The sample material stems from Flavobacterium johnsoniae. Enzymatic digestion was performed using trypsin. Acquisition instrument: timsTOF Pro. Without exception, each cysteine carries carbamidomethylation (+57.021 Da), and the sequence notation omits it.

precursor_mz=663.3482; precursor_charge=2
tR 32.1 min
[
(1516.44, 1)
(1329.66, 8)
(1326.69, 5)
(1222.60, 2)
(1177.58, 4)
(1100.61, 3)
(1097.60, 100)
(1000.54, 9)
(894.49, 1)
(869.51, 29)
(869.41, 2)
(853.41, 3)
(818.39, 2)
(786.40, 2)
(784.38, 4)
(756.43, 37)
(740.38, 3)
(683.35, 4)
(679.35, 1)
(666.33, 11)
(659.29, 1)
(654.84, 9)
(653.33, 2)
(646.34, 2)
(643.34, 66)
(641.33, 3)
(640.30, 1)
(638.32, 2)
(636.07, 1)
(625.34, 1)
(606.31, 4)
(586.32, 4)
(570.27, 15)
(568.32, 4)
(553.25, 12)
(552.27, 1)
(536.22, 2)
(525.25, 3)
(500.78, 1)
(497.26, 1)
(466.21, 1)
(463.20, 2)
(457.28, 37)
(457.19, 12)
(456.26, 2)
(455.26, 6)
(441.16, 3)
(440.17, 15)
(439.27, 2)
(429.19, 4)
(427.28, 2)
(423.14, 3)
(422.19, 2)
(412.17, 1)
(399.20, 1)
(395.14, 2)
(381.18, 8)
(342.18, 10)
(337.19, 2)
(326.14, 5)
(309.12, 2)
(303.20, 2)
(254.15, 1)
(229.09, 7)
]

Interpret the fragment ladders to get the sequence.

The precursor sits at m/z 663.3482 with charge 2+, so the neutral mass is 1324.682 Da.

With water plus a proton (19.018) as the starting point, the y ladder from the C-terminus reads:
y ion 303.20: +284.18 = perhaps K + R (order unknown)
y ion 457.28: +154.08 = perhaps G + P (order unknown)
y ion 586.32: +129.04 = E
y ion 643.34: +57.02 = G
y ion 756.43: +113.09 = L/I
y ion 869.51: +113.08 = L/I
y ion 1000.54: +131.03 = M
y ion 1097.60: +97.06 = P
The gap from the last y ion to the whole peptide (MH+) is 228.09, which corresponds to perhaps M + P, or N + N (order unknown)

The b series is read from the N-terminus and starts from a proton (1.007):
b2 229.09: +228.08 = perhaps M + P, or N + N (order unknown)
b3 326.14: +97.05 = P
b4 457.19: +131.05 = M
b5 570.27: +113.08 = L/I
b6 683.35: +113.08 = L/I
b7 740.38: +57.03 = G
b8 869.41: +129.03 = E

That gives (228.08 Da)PMLLGE(154.08 Da)(284.18 Da); these steps do not settle the rest. I and L are not distinguished.

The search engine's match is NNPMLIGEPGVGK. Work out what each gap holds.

228.08 Da is NN, whose residues add up to 228.086.
154.08 Da is PG, whose residues add up to 154.074.
284.18 Da is VGK, whose residues add up to 284.185.
The whole peptide comes to 1324.681 Da, against 1324.682 measured.

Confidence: 99%
Annotation: 229.09 (b2), 254.15 (internal PGV), 303.20 (y3), 309.12 (b3-NH3), 326.14 (b3), 342.18 (internal PML), 429.19 (a4), 440.17 (b4-NH3), 457.19 (b4), 457.28 (y5), 500.78 (y10++), 552.27 (b5-H2O), 553.25 (b5-NH3), 568.32 (y6-H2O), 570.27 (b5), 586.32 (y6), 625.34 (y7-H2O), 641.33 (internal PMLIGE), 643.34 (y7), 654.84 (prec-NH3++), 666.33 (b6-NH3), 683.35 (b6), 740.38 (b7), 756.43 (y8), 869.41 (b8), 869.51 (y9), 1000.54 (y10), 1097.60 (y11)